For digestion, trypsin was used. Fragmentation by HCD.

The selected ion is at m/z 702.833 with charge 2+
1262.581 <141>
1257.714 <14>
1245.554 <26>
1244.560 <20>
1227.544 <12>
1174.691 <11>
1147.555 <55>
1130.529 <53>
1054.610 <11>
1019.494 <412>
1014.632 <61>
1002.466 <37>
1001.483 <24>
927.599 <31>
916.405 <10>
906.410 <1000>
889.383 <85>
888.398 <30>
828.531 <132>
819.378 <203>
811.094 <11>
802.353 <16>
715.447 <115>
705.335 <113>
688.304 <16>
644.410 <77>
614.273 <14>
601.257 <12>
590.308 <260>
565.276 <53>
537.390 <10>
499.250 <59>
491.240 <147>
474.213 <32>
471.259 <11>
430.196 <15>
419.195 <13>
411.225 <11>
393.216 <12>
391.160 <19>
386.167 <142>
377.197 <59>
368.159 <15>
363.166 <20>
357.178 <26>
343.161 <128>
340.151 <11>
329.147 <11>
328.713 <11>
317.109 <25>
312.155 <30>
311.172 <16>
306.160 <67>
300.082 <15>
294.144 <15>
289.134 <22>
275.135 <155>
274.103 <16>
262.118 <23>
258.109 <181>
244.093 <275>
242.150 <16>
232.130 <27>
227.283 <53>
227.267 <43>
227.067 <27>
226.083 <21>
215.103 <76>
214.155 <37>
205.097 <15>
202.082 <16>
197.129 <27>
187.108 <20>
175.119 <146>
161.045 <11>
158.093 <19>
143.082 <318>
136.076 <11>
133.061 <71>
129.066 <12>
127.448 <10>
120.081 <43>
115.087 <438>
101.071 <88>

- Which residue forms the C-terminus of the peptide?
  R, arginine.

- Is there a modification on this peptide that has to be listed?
  Yes. Modification(s): carbamylation on the N-terminus.

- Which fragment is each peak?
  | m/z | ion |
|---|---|
| 175.119 | y1 |
| 306.160 | y2 |
| 377.197 | y3 |
| 491.240 | y4 |
| 590.308 | y5 |
| 705.335 | y6 |
| 819.378 | y7 |
| 906.410 | y8 |
| 1019.494 | y9 |
| 1147.555 | y10 |
| 1262.581 | y11 |
| 143.082 | b1 |
| 258.109 | b2 |
| 386.167 | b3 |
| 499.250 | b4 |
| 158.093 | y1-NH3 |
| 289.134 | y2-NH3 |
| 474.213 | y4-NH3 |
| 688.304 | y6-NH3 |
| 802.353 | y7-NH3 |
| 888.398 | y8-H2O |
| 889.383 | y8-NH3 |
| 1001.483 | y9-H2O |
| 1002.466 | y9-NH3 |
| 1130.529 | y10-NH3 |
| 565.276 | y10-H2O++ |
| 1244.560 | y11-H2O |
| 1245.554 | y11-NH3 |
| 368.159 | b3-H2O |
| 115.087 | a1 |
| 471.259 | a4 |
| 187.108 | int(DV-CO) |
| 202.082 | int(SN) |
| 214.155 | int(QL-CO) |
| 215.103 | int(DV) |
| 242.150 | int(QL) |
| 244.093 | int(DQ) |
| 317.109 | int(SND) |
| 329.147 | int(NDV) |
| 357.178 | int(DQL) |
| 430.196 | int(LSND) |
| 101.071 | imm(Q) |

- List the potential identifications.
  [+43.0058]-VDQLSNDVNAMR
Probability: 85%
Other possibilities: n/a

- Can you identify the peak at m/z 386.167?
  It is b3 at m/z 386.167: the first 3 residues (VDQ), charge 1+.